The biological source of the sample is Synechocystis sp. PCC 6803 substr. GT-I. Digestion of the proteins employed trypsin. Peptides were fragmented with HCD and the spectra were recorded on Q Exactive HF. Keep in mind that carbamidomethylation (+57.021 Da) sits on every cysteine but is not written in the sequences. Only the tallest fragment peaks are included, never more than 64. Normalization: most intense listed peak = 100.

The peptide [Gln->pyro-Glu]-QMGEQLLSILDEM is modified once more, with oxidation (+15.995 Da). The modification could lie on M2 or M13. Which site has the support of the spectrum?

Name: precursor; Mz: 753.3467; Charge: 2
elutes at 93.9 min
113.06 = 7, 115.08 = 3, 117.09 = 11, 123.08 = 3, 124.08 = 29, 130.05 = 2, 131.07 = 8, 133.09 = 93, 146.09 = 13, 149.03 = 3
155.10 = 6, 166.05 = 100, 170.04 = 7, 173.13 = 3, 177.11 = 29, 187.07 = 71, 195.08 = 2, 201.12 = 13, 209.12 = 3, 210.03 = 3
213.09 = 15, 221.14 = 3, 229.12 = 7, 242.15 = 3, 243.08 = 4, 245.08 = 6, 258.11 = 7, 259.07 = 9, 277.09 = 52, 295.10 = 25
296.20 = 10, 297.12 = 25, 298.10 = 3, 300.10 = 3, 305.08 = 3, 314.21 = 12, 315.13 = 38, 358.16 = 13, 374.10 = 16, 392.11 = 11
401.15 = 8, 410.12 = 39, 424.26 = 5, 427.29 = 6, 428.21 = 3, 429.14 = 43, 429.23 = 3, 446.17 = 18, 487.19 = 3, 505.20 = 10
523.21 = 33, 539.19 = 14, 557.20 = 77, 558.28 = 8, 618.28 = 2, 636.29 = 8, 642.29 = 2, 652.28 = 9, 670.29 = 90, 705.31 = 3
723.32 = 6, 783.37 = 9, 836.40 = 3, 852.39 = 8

y1 at 166.05, b5 at 557.20 and b6 at 670.29: consistent with M13, not with M2. The modification is located at M13, i.e. [Gln->pyro-Glu]-QMGEQLLSILDEM[Oxidation].

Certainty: 0.99
Ions assigned: 166.05 [y1]; 295.10 [y2]; 410.12 [y3]; 523.21 [y4]; 636.29 [y5]; 723.32 [y6]; 836.40 [y7]; 243.08 [b2]; 300.10 [b3]; 429.14 [b4]; 557.20 [b5]; 670.29 [b6]; 783.37 [b7]; 277.09 [y2-18]; 392.11 [y3-18]; 505.20 [y4-18]; 618.28 [y5-18]; 705.31 [y6-18]; 539.19 [b5-18]; 652.28 [b6-18]; 852.39 [b8-18]; 401.15 [a4]; 642.29 [a6]; 173.13 [LS-28 internal]; 187.07 [GE internal]; 201.12 [LS internal]; 229.12 [LD internal]; 242.15 [QL internal]; 245.08 [DE internal]; 258.11 [EQ internal]; 296.20 [LLS-18 internal]; 297.12 [GEQ-18 internal]; 314.21 [LLS internal]; 315.13 [GEQ internal]; 358.16 [LDE internal]; 427.29 [LLSI internal]; 428.21 [GEQL internal]; 429.23 [SILD internal]; 446.17 [MGEQ internal]